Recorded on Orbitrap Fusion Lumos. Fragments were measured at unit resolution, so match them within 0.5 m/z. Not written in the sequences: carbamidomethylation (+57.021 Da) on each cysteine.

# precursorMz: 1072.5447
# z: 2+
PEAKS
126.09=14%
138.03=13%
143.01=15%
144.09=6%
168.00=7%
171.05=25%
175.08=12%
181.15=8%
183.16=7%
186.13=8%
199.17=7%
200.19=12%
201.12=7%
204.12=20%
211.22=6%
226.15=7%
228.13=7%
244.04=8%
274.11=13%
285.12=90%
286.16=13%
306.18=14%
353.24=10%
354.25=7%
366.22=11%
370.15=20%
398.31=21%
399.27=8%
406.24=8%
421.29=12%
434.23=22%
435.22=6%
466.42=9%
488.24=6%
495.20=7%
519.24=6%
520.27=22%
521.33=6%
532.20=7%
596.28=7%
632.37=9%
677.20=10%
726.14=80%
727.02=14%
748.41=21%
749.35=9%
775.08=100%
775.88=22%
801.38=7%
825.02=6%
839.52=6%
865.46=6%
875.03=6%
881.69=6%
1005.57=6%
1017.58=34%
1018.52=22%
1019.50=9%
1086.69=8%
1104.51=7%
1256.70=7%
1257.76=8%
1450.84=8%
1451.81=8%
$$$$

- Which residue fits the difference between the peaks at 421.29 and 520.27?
  A gap of 98.98 fits valine (V), residue mass 99.07.

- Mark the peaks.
  143.01  a2
171.05  b2
175.08  y1
274.11  y2
285.12  b3
370.15  a4
398.31  b4
399.27  b4 iso1
421.29  y3
495.20  b5
520.27  y4
521.33  y4 iso1
596.28  b6
726.14  y14-H3PO4^2+ or y13^2+
748.41  y6
749.35  y6 iso1
775.08  y14^2+
825.02  y16-H3PO4^2+
881.69  y17-H3PO4^2+
1017.58  y9
1018.52  y9 iso1
1256.70  y12-H3PO4
1450.84  y14-H3PO4
1451.81  y14-H3PO4 iso1

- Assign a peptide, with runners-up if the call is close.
  GINLPTPPGLS(ph)PGDLDVFVR
Conf.: 99%
Close rivals: none found

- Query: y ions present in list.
  y1, y2, y3, y4, y6, y9 and y14.

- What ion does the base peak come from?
  That's y14^2+ at m/z 775.08, in other words the last 14 residues (PPGLSPGDLDVFVR), charge 2+.